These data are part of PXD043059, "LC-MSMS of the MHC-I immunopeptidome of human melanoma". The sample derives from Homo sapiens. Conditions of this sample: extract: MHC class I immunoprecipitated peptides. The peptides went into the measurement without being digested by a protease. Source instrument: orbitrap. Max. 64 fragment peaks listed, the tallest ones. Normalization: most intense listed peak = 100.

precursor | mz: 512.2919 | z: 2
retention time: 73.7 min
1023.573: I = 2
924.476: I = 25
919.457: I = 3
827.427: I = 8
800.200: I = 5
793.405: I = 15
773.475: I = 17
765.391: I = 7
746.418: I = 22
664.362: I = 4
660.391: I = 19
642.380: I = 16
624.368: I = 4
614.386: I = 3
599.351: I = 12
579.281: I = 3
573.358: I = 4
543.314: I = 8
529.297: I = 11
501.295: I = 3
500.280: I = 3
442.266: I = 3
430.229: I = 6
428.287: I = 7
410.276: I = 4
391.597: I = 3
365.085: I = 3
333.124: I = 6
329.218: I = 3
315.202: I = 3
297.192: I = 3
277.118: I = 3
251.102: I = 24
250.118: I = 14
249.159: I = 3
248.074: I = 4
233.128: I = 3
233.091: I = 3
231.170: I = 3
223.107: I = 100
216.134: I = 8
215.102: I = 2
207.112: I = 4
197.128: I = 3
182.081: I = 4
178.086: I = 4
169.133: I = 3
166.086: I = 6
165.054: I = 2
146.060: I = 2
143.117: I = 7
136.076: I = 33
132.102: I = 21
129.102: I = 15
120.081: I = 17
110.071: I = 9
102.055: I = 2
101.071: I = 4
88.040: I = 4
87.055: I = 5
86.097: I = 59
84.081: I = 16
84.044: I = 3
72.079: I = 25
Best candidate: SYISKVDVL
Assignment confidence: 99%
Other candidates: none close
PTMs: none | Chemical formula: C47H78N10O15 | Mass error: +4.3 ppm | Intensity explained: 61% | Bond coverage: 5 of 8 | From protein: Zinc finger FYVE domain-containing protein 26 (ZFYVE26, Q68DK2) | Protein's organism: Homo sapiens | Observed mass: 1022.569 Da | Order not shown by the fragments: S1-Y2, K5-D7
Peak annotations: {"223.11": "a2", "86.10": "L/I immonium", "136.08": "Y immonium", "72.08": "V immonium", "251.10": "b2", "132.10": "y1", "660.39": "y6", "773.48": "y7", "84.08": "K-NH3 immonium", "642.38": "y6-H2O", "793.41": "b7", "216.13": "int SK", "428.29": "int ISKV", "430.23": "int SKVD", "88.04": "D immonium", "573.36": "y5", "297.19": "int SKV-H2O", "233.09": "b2-H2O", "315.20": "int SKV", "329.22": "int ISK", "442.27": "int KVDV", "231.17": "y2", "1023.57": "p", "215.10": "int VD"}